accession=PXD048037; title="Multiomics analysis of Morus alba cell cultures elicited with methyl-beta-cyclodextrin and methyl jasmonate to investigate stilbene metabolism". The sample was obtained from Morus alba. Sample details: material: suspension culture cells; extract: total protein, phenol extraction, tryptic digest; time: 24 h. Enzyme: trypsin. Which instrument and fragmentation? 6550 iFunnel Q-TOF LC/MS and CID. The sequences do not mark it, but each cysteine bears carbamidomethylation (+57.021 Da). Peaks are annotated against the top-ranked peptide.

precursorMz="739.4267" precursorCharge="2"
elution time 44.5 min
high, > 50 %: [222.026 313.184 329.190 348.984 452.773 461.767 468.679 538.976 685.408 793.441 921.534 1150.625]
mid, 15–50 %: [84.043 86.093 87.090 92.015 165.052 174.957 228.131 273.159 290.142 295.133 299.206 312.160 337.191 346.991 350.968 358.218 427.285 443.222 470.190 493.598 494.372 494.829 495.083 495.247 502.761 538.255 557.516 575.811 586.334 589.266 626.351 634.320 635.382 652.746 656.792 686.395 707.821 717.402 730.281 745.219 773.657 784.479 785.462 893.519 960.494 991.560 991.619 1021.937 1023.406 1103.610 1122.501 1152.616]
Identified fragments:
m/z 685.408: y7
m/z 329.190: y3
m/z 921.534: y9
m/z 991.619: b10
m/z 626.351: y13(2+)
m/z 784.479: y8
m/z 586.334: y6
Candidate: ILSSGVHVVVGTPGR
P(correct): 90%
Modified residues: none
Molecular formula: C65H112N20O19
Monoisotopic mass: 1476.8413 Da
Share of listed intensity explained: 14%
Cleavages seen: 7 of 14
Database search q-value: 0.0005
Observed mass: 1476.839 Da
Order not fixed by the main ion series: S3-V6, G11-T12, P13-R15